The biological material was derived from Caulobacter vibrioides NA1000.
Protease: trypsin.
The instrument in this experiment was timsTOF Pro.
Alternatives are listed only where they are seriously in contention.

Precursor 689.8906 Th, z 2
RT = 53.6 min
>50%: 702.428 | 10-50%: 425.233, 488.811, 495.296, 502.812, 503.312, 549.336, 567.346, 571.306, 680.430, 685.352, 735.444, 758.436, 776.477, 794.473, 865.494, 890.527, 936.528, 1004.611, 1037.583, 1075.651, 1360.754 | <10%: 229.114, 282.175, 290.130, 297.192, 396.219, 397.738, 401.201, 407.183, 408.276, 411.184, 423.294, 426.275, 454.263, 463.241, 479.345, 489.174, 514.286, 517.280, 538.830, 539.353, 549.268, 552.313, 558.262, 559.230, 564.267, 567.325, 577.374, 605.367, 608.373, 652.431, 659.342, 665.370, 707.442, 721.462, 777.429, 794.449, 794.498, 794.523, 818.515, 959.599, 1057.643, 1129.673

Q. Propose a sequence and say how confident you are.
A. LDLTAYPAIVFR, 99%

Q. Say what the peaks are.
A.
229.114 b2
401.201 int DLTA
425.233 b4-18
514.286 b5
567.325 y10-17^2
605.367 y5
659.342 b6-18
702.428 y6
865.494 y7
936.528 y8
1037.583 y9

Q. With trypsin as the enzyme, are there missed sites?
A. The peptide contains none.

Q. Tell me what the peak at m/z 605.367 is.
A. The peak at m/z 605.367 is y5: the last 5 residues (AIVFR), charge 1+.

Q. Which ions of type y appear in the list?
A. y5, y6, y7, y8 and y9.

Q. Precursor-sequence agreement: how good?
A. +0.7 ppm, based on a calculated m/z of 689.8901.